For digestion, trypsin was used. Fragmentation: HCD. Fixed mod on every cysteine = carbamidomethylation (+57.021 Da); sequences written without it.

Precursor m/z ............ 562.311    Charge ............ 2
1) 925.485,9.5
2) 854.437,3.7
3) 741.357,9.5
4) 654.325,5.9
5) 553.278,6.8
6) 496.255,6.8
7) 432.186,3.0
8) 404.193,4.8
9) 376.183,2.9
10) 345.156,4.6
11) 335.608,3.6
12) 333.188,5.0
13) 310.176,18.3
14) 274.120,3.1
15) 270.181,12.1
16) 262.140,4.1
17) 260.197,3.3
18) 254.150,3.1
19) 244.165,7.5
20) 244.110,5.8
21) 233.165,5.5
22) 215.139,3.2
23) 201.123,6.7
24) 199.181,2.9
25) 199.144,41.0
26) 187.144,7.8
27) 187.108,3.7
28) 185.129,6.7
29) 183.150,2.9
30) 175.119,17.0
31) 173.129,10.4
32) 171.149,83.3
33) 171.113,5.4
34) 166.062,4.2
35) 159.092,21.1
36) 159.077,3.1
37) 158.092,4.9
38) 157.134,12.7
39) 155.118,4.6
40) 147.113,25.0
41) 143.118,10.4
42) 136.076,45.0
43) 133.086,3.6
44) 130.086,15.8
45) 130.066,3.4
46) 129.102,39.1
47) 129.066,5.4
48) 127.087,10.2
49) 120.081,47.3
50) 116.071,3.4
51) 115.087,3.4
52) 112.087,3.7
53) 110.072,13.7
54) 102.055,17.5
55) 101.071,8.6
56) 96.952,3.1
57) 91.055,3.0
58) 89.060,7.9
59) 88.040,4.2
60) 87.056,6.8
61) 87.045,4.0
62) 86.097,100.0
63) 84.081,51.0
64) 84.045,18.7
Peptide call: VVALSTGWYK
Reliability: almost certain
Chemical formula: C54H82N12O14; Backbone bonds with an ion: 8 of 9; Stretches of unproven order: none
Identified fragments: immonium K-NH3 = 84.081, immonium L/I = 86.097, y(1)-H2O = 129.102, y(1)-NH3 = 130.086, immonium Y = 136.076, int(VA-CO) = 143.118, y(1) = 147.113, int(AL-CO) = 157.134, int(TG) = 159.077, immonium W = 159.092, int(VA) = 171.113, a(2) = 171.149, int(LS-CO) = 173.129, int(AL) = 185.129, b(2) = 199.144, int(LS) = 201.123, int(GW) = 244.110, b(3) = 270.181, y(2) = 310.176, int(TGW) = 345.156, int(STGW) = 432.186, y(3) = 496.255, y(4) = 553.278, y(5) = 654.325, y(6) = 741.357, y(7) = 854.437, y(8) = 925.485